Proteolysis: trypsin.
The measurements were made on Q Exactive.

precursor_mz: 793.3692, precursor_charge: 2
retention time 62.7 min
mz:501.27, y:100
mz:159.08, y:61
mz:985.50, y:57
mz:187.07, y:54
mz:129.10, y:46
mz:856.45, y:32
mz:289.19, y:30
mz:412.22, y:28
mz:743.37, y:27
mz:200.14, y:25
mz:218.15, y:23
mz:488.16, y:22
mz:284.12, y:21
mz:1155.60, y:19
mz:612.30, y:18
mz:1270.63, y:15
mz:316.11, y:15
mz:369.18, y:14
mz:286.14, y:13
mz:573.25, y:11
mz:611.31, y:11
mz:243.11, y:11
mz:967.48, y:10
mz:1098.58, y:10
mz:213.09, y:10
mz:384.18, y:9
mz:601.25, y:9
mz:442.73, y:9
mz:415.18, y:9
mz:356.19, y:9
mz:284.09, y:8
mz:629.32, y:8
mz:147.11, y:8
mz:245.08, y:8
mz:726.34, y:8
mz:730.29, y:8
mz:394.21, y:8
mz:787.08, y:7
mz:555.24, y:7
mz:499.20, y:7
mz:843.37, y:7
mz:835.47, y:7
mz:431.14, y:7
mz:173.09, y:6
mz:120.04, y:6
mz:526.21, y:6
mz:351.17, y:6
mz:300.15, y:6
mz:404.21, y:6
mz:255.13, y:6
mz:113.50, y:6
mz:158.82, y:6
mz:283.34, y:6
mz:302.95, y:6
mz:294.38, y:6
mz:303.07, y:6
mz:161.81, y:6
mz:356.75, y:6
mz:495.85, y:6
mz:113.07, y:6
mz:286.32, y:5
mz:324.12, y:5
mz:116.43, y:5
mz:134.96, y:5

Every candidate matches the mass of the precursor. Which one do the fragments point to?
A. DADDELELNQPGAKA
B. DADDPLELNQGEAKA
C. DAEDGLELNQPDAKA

C; DAEDGLELNQPDAKA. The counts of b and y ions that match are 3 for A, 3 for B and 18 for C.

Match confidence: 0.99
Peak assignments: a2 = 159.08, b2 = 187.07, y2-H2O = 200.14, PD internal = 213.09, y2 = 218.15, NQ internal = 243.11, ED internal = 245.08, PDA internal = 284.12, DGL internal = 286.14, y3 = 289.19, GLE internal = 300.15, b3 = 316.11, LNQ internal = 356.19, y4 = 404.21, PDAK internal = 412.22, EDGL internal = 415.18, b4 = 431.14, b5 = 488.16, y5 = 501.27, a6 = 573.25, b6 = 601.25, y6-H2O = 611.31, y6-NH3 = 612.30, y6 = 629.32, y7-NH3 = 726.34, b7 = 730.29, y7 = 743.37, b8 = 843.37, y8 = 856.45, y9-H2O = 967.48, y9 = 985.50, y10 = 1098.58, y11 = 1155.60, y12 = 1270.63